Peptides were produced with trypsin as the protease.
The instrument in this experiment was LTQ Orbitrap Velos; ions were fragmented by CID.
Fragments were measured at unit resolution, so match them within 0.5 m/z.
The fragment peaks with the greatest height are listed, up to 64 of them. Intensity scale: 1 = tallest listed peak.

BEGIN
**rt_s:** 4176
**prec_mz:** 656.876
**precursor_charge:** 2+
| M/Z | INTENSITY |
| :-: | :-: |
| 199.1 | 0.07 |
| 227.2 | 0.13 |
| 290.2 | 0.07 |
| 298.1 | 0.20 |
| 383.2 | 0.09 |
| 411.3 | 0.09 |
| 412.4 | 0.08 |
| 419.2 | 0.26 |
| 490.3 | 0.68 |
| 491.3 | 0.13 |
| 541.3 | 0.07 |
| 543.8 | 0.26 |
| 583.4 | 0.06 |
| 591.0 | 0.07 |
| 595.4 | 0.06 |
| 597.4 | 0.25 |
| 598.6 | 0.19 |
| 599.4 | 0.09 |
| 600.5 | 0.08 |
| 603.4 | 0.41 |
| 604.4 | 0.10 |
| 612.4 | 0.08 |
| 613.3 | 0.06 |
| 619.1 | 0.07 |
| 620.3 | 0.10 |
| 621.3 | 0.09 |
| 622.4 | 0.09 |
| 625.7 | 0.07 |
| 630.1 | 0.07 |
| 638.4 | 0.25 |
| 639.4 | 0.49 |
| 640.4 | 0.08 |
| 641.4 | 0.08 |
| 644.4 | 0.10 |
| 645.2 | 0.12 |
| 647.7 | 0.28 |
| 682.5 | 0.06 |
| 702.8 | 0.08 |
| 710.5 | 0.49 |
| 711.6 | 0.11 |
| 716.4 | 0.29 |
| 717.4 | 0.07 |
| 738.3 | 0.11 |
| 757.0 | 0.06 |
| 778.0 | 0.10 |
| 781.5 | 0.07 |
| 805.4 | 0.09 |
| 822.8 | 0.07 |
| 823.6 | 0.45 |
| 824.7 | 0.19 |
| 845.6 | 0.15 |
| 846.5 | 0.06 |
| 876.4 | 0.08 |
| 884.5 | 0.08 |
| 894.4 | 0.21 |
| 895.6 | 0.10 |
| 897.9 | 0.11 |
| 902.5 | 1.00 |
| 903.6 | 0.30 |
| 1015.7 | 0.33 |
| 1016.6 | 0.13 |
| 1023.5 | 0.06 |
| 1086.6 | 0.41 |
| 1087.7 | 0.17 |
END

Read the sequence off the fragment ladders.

Precursor m/z 656.876, charge 2+, neutral mass 1311.737 Da.

y series, C-terminal residue first, counted from water plus a proton (19.018):
y2 290.2: +271.2 = a gap that may be D + R (this step gives no order)
y3 419.2: +129.0 = E
y4 490.3: +71.1 = A
y5 603.4: +113.1 = L/I
y6 716.4: +113.0 = L/I
y7 845.6: +129.2 = E
y8 902.5: +56.9 = G
y9 1015.7: +113.2 = L/I
y10 1086.6: +70.9 = A
Intact peptide (MH+) less the final y ion: 226.1 = a gap that may be E + P, or L/I + L/I (this step gives no order)

b series from the N-terminal end, starting value H+ (1.007):
b2 227.2: +226.2 = a gap that may be E + P, or L/I + L/I (this step gives no order)
b3 298.1: +70.9 = A
b4 411.3: +113.2 = L/I
b ion 597.4: +186.1 = a gap that may be W, or A + D, or E + G, or S + V (this step gives no order)
b ion 710.5: +113.1 = L/I
b ion 823.6: +113.1 = L/I
b ion 1023.5: +199.9 = a gap that may be A + E, or C + P, or L/I + S, or T + V (this step gives no order)
Spacing between the final b ion and MH+ minus water: 271.2 = a gap that may be D + R (this step gives no order)

These singly charged ions give only part of the sequence: <gap 226.2>ALGELLAE<gap 271.2>. Each L may be isoleucine.

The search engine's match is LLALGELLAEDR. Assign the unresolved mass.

226.2 Da is LL, whose residues add up to 226.168.
271.2 Da is DR, whose residues add up to 271.128.
The peptide's calculated mass is 1311.740 Da.

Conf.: 99%
Matched peaks:
| m/z | ion |
|---|---|
| 199.1 | a2 |
| 227.2 | b2 |
| 290.2 | y2 |
| 298.1 | b3 |
| 411.3 | b4 |
| 419.2 | y3 |
| 490.3 | y4 |
| 491.3 | y4 13C |
| 543.8 | y10(2+) |
| 597.4 | b6 |
| 603.4 | y5 |
| 604.4 | y5 13C |
| 682.5 | a7 |
| 710.5 | b7 |
| 711.6 | b7 13C |
| 716.4 | y6 |
| 717.4 | y6 13C |
| 823.6 | b8 |
| 824.7 | b8 13C |
| 845.6 | y7 |
| 846.5 | y7 13C |
| 902.5 | y8 |
| 903.6 | y8 13C |
| 1015.7 | y9 |
| 1016.6 | y9 13C |
| 1023.5 | b10 |
| 1086.6 | y10 |
| 1087.7 | y10 13C |